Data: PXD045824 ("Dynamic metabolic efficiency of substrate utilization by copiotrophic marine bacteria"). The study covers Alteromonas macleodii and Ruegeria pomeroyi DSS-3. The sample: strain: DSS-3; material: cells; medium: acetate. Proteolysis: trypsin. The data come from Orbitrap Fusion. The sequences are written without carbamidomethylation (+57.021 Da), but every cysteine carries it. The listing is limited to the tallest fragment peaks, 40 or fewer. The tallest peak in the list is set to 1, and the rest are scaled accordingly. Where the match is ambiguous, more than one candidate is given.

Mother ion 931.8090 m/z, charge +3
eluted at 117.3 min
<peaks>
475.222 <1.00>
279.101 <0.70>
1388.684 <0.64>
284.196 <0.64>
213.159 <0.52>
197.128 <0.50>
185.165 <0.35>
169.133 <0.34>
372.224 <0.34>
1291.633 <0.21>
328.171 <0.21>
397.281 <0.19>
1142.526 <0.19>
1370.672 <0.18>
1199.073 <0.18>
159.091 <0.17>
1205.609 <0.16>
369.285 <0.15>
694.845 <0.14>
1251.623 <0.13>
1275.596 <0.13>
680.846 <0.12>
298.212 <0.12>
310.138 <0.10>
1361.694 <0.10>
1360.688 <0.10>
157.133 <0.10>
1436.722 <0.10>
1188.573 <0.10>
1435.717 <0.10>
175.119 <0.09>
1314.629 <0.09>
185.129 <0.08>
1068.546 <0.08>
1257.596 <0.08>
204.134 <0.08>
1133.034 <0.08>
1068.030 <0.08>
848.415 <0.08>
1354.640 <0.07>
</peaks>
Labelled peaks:
- 204.13: y2 +GK
- 372.22: y4 +PA
- 1205.61: y13
- 1142.53: y23²⁺
- 1199.07: y24²⁺ +L
- 213.16: b2 +VL
- 284.20: b3 +A
- 397.28: b4 +I
- 1251.62: b12
- 1388.68: b13 +H
- 694.85: b13²⁺
- 1370.67: b13-H2O
- 185.17: a2
- 369.29: a4
- 1360.69: a13
- 157.13: LA-CO internal
- 185.13: LA internal
- 298.21: LAI internal
- 1361.69: a13+i
Possible peptides:
* VLAILGDMVTTDHISPAGSFATTTPAGK and a sodium ion in place of a proton (+21.982 Da), position not fixed by the fragments | 0.40
Measured neutral mass: 2792.405 Da